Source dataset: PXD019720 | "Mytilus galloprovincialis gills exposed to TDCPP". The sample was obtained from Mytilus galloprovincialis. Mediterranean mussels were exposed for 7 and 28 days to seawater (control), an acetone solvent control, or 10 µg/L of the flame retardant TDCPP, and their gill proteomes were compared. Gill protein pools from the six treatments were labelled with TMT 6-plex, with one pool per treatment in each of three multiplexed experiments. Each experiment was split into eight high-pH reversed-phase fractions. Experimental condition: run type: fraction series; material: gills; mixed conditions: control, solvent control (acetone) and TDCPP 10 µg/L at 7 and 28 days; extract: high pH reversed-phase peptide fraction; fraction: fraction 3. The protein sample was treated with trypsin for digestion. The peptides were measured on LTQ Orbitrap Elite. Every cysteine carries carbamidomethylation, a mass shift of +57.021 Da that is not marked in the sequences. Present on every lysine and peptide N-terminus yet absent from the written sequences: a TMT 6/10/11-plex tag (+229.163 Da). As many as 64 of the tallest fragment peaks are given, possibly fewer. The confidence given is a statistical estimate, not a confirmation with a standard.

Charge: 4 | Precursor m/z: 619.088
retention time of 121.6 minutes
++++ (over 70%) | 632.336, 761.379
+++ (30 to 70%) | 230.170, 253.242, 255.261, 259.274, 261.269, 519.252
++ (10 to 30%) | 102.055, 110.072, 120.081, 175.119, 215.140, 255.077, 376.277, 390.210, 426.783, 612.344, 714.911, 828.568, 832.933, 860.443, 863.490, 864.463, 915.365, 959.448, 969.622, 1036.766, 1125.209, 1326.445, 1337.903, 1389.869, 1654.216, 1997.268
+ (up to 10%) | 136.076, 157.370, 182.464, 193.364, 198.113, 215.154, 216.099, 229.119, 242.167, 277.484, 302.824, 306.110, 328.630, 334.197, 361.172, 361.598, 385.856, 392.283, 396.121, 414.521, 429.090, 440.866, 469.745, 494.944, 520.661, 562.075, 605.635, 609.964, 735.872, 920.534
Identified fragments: 102.055: immonium E, 175.119: y_1, 230.170: cleaved tag, 390.210: y_3, 519.252: y_4, 632.336: y_5, 714.911: b_8^2, 761.379: y_6, 828.568: b_3, 860.443: y_7
Proposed peptide: KLQQEVEDANVELESQR
Assignment confidence: 0.99
Modified residues: only the fixed ones; Formula: C99[13C]8H179N27[15N]2O37; Calculated mass: 2472.3226 Da; Source protein: Myosin heavy chain (MGAL_10B062845, A0A8B6EPW8)